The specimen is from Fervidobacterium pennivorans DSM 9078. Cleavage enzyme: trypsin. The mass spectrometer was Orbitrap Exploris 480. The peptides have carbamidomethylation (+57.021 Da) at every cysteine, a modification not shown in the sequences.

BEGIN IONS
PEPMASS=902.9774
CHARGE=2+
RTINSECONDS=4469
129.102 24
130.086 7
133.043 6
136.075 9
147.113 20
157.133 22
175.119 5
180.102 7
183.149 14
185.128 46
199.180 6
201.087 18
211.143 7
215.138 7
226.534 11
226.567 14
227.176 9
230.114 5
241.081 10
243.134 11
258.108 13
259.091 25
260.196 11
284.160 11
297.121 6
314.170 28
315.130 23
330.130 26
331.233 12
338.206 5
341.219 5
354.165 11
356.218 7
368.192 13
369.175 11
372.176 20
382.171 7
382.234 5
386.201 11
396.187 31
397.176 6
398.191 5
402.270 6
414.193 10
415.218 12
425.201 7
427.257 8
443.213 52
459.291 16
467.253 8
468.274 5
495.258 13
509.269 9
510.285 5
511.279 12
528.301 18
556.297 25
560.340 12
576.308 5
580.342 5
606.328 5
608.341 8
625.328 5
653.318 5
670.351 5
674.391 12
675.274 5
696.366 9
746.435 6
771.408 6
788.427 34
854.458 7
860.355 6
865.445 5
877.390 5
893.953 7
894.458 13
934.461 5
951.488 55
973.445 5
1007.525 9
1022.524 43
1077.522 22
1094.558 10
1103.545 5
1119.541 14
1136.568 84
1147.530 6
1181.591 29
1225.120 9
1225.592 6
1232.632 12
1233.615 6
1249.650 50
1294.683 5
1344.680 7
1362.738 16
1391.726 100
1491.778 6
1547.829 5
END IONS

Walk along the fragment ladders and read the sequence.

The precursor ion at m/z 902.9774 carries charge 2+, so its neutral mass is 1803.940 Da.

From the C-terminus, the y series, with water plus one proton (19.018) as its origin:
y1 147.113: +128.095 = K
y2 260.196: +113.083 = L/I
y3 331.233: +71.037 = A
y4 402.270: +71.037 = A
y5 459.291: +57.021 = G
y6 560.340: +101.049 = T
y8 788.427: +228.087 = possibly M + P, or N + N (order not shown)
y9 951.488: +163.061 = Y
y10 1022.524: +71.036 = A
y11 1136.568: +114.044 = N
y12 1249.650: +113.082 = L/I
y13 1362.738: +113.088 = L/I
y14 1491.778: +129.040 = E
MH+ exceeds the last y ion by 313.17, corresponding to an unresolved gap

b fragments, read from the N-terminus, starting with one proton (1.007):
b2 185.128: +184.121 = possibly A + L/I (order not shown)
b3 314.170: +129.042 = E
b4 443.213: +129.043 = E
b5 556.297: +113.084 = L/I
b? 854.458: +298.161 = an unresolved gap

Sequence with mass gaps: [184.121 Da]EELLNAY[228.087 Da]TGAALK. Mass does not tell L from I, so L stands for either.

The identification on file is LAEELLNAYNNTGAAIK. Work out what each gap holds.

The gap of 184.121 is LA, calculated 184.121.
The gap of 228.087 is NN, calculated 228.086.
The whole peptide comes to 1803.937 Da, against 1803.940 measured.

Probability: 0.99
Fragment annotation:
147.113: y1
260.196: y2
331.233: y3
402.270: y4
459.291: y5
560.340: y6
788.427: y8
951.488: y9
1022.524: y10
1136.568: y11
1249.650: y12
625.328: y12++
1362.738: y13
1491.778: y14
185.128: b2
314.170: b3
443.213: b4
556.297: b5
854.458: b8
129.102: y1-H2O
130.086: y1-NH3
386.201: y8-NH3++
934.461: y9-NH3
1119.541: y11-NH3
1232.632: y12-NH3
425.201: b4-H2O
157.133: a2
415.218: a4
528.301: a5
894.458: parent-NH3++
199.180: internal-LL-CO
201.087: internal-AE
215.138: internal-EL-CO
227.176: internal-LL
230.114: internal-TGA
241.081: internal-EE-H2O
243.134: internal-EL
259.091: internal-EE
330.130: internal-AEE
338.206: internal-ELL-H2O
341.219: internal-LLN
354.165: internal-EEL-H2O
356.218: internal-ELL
372.176: internal-EEL
136.075: immonium Y